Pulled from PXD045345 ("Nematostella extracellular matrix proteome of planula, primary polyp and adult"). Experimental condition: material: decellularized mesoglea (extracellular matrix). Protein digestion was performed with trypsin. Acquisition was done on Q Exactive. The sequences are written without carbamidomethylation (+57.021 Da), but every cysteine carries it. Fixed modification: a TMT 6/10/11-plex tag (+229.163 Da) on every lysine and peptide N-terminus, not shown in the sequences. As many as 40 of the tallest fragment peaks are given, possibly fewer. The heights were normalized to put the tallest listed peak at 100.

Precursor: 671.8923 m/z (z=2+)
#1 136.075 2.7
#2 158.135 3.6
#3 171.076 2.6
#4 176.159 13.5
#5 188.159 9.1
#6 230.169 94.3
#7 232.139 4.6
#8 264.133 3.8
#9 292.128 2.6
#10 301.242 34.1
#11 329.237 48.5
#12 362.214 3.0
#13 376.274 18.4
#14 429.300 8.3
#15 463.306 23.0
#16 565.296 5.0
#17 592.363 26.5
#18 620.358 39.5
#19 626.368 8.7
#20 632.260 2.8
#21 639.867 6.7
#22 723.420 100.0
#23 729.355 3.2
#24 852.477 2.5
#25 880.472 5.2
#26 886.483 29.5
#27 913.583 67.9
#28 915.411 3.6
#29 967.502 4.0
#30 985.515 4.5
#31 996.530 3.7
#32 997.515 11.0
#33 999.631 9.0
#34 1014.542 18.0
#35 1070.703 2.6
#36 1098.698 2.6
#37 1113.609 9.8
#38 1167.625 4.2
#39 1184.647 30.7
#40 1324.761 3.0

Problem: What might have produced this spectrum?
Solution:
1) VQYPYSK (very strong, 99%)

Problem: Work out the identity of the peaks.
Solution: y1 = 376.274, y2 = 463.306, y3 = 626.368, y4 = 723.420, y4++ = 362.214, y5 = 886.483, y6 = 1014.542, b1 = 329.237, b3 = 620.358, b5 = 880.472, b6 = 967.502, y6-H2O = 996.530, y6-NH3 = 997.515, a1 = 301.242, a2 = 429.300, a3 = 592.363, a5 = 852.477, int. QY-CO = 264.133, int. QY = 292.128, immonium Y = 136.075, tag ion = 230.169

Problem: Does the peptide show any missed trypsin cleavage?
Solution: No missed cleavages.

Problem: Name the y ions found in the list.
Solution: y1, y2, y3, y4, y5 and y6.